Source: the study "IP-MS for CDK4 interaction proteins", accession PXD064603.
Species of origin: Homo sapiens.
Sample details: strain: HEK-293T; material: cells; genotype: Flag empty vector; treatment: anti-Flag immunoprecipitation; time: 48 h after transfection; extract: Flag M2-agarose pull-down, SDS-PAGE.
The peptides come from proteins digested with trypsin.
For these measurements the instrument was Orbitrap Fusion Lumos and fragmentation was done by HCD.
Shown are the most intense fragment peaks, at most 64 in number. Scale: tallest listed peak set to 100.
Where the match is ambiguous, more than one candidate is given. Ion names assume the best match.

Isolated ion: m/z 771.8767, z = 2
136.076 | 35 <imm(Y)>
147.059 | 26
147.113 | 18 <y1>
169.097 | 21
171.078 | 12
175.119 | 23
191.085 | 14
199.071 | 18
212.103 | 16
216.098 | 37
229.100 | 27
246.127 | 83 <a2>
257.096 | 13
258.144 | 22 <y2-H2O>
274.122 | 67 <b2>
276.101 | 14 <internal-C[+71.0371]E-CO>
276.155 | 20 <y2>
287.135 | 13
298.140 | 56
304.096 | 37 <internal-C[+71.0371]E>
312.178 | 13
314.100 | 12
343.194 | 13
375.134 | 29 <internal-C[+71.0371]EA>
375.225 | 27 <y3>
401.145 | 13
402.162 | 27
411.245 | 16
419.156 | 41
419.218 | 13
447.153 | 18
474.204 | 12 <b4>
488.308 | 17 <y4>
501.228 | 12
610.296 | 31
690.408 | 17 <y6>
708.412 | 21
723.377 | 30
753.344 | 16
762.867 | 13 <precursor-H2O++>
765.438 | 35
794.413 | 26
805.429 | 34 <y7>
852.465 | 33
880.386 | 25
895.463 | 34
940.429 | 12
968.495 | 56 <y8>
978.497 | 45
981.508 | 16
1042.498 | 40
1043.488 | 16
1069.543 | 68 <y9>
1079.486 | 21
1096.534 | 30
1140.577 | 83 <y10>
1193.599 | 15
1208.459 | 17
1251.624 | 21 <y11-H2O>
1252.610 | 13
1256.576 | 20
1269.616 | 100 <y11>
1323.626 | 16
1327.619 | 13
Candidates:
  VC[+71.0371]EATYDTTLVEK | 0.40
Observed mass: 1541.739 Da